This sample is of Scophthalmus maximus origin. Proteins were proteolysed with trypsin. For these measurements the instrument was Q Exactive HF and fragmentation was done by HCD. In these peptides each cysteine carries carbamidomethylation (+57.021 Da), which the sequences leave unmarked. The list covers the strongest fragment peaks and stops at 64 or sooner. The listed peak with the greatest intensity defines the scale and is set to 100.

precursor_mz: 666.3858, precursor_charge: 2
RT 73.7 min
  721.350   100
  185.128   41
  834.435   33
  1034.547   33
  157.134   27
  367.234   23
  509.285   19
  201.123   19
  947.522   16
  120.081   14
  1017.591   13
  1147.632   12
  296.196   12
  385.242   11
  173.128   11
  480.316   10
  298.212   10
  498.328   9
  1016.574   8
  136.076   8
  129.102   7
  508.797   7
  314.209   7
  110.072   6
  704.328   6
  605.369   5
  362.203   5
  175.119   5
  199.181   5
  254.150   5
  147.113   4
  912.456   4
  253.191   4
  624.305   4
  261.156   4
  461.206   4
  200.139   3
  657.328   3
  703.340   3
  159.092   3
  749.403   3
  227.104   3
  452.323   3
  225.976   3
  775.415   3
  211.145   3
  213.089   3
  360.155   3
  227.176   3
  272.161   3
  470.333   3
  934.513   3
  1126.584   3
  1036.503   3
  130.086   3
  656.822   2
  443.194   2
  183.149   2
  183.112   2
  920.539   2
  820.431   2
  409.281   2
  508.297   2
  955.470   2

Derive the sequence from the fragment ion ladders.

Given a precursor m/z of 666.3858 and a charge of 2+, the neutral mass equals 1330.757 Da.

We read the y series from the C-terminus, starting from water plus a proton (19.018):
y1 147.113: +128.095 = K
y2 261.156: +114.043 = N
y3 362.203: +101.047 = T
y5 624.305: +262.102 = tentatively D + F, order unknown
y6 721.350: +97.045 = P
y7 834.435: +113.085 = L/I
y8 947.522: +113.087 = L/I
y9 1034.547: +87.025 = S
y10 1147.632: +113.085 = L/I
From the last y ion up to MH+: 184.13 = tentatively A + L/I, order unknown

b series, read from the N-terminus, beginning at a proton (1.007):
b2 185.128: +184.121 = tentatively A + L/I, order unknown
b3 298.212: +113.084 = L/I
b4 385.242: +87.030 = S
b5 498.328: +113.086 = L/I

These singly charged ions give only part of the sequence: [gap 184.121]LSLLP[gap 262.102]TNK. L is written for L/I.

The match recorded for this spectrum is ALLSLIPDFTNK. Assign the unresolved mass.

The gap of 184.121 is AL, calculated 184.121.
The gap of 262.102 is DF, calculated 262.095.
Whole peptide: calculated 1330.750 Da, measured 1330.757.

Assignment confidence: 99%
Ion assignments:
ion	m/z
imm F	120.081
y1-H2O	129.102
y1-NH3	130.086
y1	147.113
a2	157.134
LS-CO internal	173.128
LS-H2O internal	183.112
IP-CO internal	183.149
b2	185.128
LL-CO internal	199.181
LS internal	201.123
IP internal	211.145
PD internal	213.089
LL internal	227.176
y2	261.156
LLS-H2O internal	296.196
b3	298.212
LLS internal	314.209
PDF internal	360.155
y3	362.203
b4-H2O	367.234
b4	385.242
PDFT internal	461.206
a5	470.333
b5-H2O	480.316
b5	498.328
y5	624.305
y6-H2O	703.340
y6-NH3	704.328
y6	721.350
y7	834.435
y8	947.522
y9	1034.547
y10	1147.632